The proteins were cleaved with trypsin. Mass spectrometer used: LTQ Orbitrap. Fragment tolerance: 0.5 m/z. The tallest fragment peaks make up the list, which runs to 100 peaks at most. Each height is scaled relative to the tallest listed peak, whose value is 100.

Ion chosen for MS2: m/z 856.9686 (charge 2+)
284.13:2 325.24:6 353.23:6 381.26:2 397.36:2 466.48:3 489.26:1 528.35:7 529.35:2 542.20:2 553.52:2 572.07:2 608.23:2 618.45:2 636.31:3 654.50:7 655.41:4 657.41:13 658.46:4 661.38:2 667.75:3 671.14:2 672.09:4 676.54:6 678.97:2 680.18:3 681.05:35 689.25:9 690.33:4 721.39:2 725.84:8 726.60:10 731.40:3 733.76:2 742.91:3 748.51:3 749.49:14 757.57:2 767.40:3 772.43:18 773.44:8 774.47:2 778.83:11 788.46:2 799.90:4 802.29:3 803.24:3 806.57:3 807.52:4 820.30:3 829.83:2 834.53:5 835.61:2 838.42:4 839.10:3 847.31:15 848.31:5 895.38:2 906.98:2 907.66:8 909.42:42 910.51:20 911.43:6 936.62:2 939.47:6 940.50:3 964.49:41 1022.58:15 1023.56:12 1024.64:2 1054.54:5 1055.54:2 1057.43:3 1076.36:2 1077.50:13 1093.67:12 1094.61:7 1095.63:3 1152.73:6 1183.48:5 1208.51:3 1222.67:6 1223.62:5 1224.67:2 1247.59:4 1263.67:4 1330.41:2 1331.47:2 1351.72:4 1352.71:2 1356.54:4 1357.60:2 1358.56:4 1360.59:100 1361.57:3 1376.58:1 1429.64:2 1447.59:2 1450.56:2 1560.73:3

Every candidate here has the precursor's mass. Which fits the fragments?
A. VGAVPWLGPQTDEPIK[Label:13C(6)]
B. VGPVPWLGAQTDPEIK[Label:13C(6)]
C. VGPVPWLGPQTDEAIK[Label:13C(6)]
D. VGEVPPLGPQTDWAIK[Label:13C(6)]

Answer: C

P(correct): 0.99
Peak identities:
- 325.24: a4
- 353.23: b4
- 466.48: y4
- 636.31: b6
- 681.05: y12^2+
- 731.40: b7-H2O
- 749.49: b7
- 778.83: y14^2+
- 788.46: b8-H2O
- 806.57: b8
- 907.66: y8
- 964.49: y9
- 1077.50: y10
- 1247.59: b12
- 1263.67: y11
- 1358.56: b13-H2O
- 1360.59: y12
- 1361.57: y12 13C
- 1447.59: b14
- 1560.73: b15